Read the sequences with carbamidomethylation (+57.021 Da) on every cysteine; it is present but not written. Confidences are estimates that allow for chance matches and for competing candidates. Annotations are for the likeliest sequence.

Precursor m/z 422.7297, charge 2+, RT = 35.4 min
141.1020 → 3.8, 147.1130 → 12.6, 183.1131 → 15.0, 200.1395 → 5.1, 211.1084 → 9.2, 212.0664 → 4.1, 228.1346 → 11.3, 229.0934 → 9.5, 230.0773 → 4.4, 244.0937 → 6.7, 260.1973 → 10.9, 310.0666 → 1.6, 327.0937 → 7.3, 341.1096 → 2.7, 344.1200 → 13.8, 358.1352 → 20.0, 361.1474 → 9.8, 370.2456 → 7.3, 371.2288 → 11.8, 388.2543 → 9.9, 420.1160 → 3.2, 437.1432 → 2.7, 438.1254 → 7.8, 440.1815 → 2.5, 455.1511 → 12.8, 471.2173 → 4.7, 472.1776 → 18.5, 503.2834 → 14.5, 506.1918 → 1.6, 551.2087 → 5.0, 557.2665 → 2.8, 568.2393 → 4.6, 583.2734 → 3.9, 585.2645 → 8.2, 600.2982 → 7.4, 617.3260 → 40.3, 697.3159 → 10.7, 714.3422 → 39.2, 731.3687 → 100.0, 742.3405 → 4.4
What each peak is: 731.37 (y6); 617.33 (y5); 714.34 (y6-NH3); 358.14 (int NDQ); 472.18 (int NNDQ); 503.28 (y4); 344.12 (int NND); 147.11 (y1); 371.23 (y3-NH3); 228.13 (b2); 260.20 (y2); 388.25 (y3); 229.09 (int NN); 211.11 (b2-NH3); 585.26 (b5); 600.30 (y5-NH3); 370.25 (y3-H2O); 244.09 (int DQ); 200.14 (a2); 471.22 (int NDQI); 568.24 (b5-NH3); 230.08 (int ND); 557.27 (a5); 440.18 (b4-NH3)
Top hit: INNDQIK
Conf.: confident
Modifications: none
Matched intensity: 80%
Bonds covered: 6 of 6
Protein's organism: Bdellovibrio bacteriovorus

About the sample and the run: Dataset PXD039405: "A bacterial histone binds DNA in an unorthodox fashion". Sample details: organism: Bdellovibrio bacteriovorus; material: cells; extract: whole cell extract; method: Q Exactive, HCD, 120 min gradient. Enzyme: trypsin. These are HCD spectra.